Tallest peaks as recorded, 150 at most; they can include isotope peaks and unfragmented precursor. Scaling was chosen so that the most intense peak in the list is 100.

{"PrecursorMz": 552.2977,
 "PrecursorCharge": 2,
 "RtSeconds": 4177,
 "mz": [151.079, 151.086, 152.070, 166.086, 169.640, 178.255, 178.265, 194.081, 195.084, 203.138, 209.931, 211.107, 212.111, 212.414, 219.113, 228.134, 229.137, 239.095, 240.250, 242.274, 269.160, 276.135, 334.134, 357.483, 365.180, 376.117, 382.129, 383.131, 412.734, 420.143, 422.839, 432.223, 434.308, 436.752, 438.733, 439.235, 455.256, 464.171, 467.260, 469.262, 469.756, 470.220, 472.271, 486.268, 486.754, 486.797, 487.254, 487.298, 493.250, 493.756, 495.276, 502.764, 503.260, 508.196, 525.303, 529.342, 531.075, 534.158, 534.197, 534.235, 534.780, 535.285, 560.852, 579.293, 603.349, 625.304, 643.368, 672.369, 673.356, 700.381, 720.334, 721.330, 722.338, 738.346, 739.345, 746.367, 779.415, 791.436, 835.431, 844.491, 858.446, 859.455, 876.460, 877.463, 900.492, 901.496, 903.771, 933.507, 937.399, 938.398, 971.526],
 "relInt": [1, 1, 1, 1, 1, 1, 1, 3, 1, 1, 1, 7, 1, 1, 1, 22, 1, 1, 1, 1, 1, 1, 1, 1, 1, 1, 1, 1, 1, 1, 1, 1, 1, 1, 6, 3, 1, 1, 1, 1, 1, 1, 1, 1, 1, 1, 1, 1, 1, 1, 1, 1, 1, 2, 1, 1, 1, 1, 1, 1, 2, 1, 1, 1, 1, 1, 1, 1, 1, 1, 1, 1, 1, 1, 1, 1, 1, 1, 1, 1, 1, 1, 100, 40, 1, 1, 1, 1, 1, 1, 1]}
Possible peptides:
#1 VQPSLFYHL (0.90)
Formula: C54H78N12O13; Precursor mass error: -0.3 ppm; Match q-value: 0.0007; Protein match: Mitogen-activated protein kinase kinase kinase 6 (MAP3K6, O95382); Position in protein: 125-133; Organism: Homo sapiens; Observed mass: 1102.581 Da; Order not shown by the fragments: P3-L5
Peak labels: 876.460 is y_7; 877.463 is y_7 iso1; 228.134 is b_2; 211.107 is b_2-NH3; 438.733 is y_7²⁺; 439.235 is y_7²⁺ iso1; 858.446 is y_7-H2O; 486.754 is b_8²⁺; 835.431 is b_7; 579.293 is y_4; 229.137 is b_2 iso1; 525.303 is b_5; 432.223 is y_3; 859.455 is y_7-H2O iso1; 212.111 is b_2-NH3 iso1; 672.369 is b_6; 502.764 is y_8²⁺; 487.254 is b_8²⁺ iso1; 269.160 is y_2

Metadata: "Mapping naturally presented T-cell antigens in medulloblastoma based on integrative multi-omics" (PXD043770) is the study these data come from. Sampled organism(s): Homo sapiens. Recorded for this sample: material: brain tumor tissue; clinical group: medulloblastoma; extract: HLA class I immunoprecipitation (W6/32). The peptides went into the measurement without being digested by a protease. Mass spectrometer Orbitrap Fusion Lumos, fragmentation CID.